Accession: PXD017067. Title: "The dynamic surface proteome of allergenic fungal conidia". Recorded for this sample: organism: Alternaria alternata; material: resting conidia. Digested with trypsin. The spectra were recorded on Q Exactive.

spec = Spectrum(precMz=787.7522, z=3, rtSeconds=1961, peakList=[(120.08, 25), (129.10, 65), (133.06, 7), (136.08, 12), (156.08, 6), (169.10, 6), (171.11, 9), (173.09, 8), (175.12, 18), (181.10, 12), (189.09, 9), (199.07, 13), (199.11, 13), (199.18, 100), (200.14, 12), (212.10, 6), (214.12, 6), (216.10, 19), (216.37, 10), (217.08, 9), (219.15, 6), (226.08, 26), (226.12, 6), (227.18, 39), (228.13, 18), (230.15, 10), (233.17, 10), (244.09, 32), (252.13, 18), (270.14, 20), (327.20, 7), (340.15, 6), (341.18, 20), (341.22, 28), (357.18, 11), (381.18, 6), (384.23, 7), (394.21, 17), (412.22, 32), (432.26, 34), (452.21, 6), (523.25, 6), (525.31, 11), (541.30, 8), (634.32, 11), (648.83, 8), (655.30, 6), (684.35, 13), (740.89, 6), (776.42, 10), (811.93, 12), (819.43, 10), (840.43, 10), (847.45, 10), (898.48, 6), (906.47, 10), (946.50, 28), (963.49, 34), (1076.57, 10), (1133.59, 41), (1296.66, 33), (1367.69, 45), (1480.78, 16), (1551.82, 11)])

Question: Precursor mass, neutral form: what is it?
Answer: The value is 2360.235 Da, the product of (m/z − 1.00728) and 3.

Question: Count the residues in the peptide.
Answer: The peptide is 23 residues long.

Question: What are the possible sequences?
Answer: IINEPTAAAIAYGLGSGKSDKER, 0.99

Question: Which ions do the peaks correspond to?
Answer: immonium Y at 136.08, internal GL at 171.11, internal TA at 173.09, y1+ at 175.12, internal PT-H2O at 181.10, internal PT at 199.11, a2+ at 199.18, internal IN-CO at 200.14, internal AAA at 214.12, internal NE-CO at 216.10, internal NE-H2O at 226.08, b2+ at 227.18, internal IN at 228.13, internal NE at 244.09, internal PTA-H2O at 252.13, internal PTA at 270.14, internal AAAI at 327.20, internal PTAA at 341.18, b3+ at 341.22, internal INE at 357.18, internal PTAAA at 412.22, y3+ at 432.26, internal PTAAAI at 525.31, y5+ at 634.32, y12++ at 648.83, y13++ at 684.35, y14++ at 740.89, y15++ at 776.42, y16++ at 811.93, y7+ at 819.43, y17++ at 847.45, y8+ at 906.47, y19++ at 946.50, y9+ at 963.49, y10+ at 1076.57, y11+ at 1133.59, y12+ at 1296.66, y13+ at 1367.69, y14+ at 1480.78, y15+ at 1551.82